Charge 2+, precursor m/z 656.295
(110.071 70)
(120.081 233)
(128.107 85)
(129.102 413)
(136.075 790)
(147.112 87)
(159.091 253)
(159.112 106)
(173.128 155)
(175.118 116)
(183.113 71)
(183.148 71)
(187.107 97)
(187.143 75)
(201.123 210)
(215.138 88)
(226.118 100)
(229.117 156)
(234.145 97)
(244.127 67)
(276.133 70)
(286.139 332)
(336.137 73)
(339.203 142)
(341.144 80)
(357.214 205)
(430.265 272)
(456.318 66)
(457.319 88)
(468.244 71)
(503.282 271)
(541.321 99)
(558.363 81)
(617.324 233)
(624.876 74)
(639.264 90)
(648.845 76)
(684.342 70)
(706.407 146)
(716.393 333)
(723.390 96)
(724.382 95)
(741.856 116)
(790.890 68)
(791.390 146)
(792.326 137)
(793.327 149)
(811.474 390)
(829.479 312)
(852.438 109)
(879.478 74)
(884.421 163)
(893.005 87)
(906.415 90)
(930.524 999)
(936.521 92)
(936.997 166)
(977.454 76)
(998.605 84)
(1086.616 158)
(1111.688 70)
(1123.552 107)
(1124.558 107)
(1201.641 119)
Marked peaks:
175.118 y1
792.326 y7
336.137 b3
120.081 imm(F)
Match: MGFAIADEC[+57.0215]AAR (confidence 90%)
Formula: C54H86N16O18S2 | Calculated mass: 1310.5747 Da | Explained intensity: 5% | Cleavages seen: 3 of 11 | Source protein: Coenzyme A biosynthesis bifunctional protein CoaBC (coaBC, A0A6N2VYR2) | Position in protein: 219-230

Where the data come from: Protease for the digest: trypsin. MS/MS on Orbitrap Exploris 480, fragmentation by HCD.